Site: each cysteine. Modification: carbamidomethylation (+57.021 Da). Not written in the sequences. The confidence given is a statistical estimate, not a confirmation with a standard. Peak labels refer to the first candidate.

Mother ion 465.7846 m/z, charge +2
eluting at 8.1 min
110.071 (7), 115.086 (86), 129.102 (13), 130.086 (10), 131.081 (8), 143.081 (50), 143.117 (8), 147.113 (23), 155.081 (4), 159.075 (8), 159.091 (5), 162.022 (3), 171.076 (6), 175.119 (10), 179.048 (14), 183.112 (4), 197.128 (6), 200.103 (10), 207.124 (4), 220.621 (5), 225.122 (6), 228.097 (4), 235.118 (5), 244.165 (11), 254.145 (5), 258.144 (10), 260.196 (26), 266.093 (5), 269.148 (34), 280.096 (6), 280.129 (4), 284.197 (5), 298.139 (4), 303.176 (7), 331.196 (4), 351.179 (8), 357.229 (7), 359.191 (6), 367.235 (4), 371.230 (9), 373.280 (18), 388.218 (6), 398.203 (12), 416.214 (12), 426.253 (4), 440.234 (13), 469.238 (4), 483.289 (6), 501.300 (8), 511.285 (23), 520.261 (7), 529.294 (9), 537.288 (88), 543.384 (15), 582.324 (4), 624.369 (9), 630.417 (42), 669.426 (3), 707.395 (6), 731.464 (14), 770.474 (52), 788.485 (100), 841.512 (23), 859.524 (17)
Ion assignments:
mz,ion
147.113,y_1
260.196,y_2
373.280,y_3
543.384,y_5
630.417,y_6
731.464,y_7
788.485,y_8
859.524,y_9
143.081,b_2
200.103,b_3
129.102,y_1-18
130.086,y_1-17
357.229,y_7-18^2
770.474,y_8-18
841.512,y_9-18
115.086,a_2
131.081,int GT-28
159.075,int GT
258.144,int SGL
284.197,int GLI
359.191,int TSGL
371.230,int SGLI
Ranked matches:
1) AAGTSGLILK: almost certain, 99%
Elemental formula: C41H75N11O13
Monoisotopic mass: 929.5546 Da
Precursor error: +0.1 ppm
Cleavages seen: 8 of 9
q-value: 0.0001
Measured neutral mass: 929.555 Da
Order taken from the database: G6-L7

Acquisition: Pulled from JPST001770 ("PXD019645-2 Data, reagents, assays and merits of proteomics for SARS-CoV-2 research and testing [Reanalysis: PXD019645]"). Cell line proteomes, deep-scale with peptide fractionation; LC-MS/MS on an Orbitrap Fusion Lumos; reanalysed with MaxQuant. The digest was prepared with trypsin. Analysis was carried out on Orbitrap Fusion Lumos.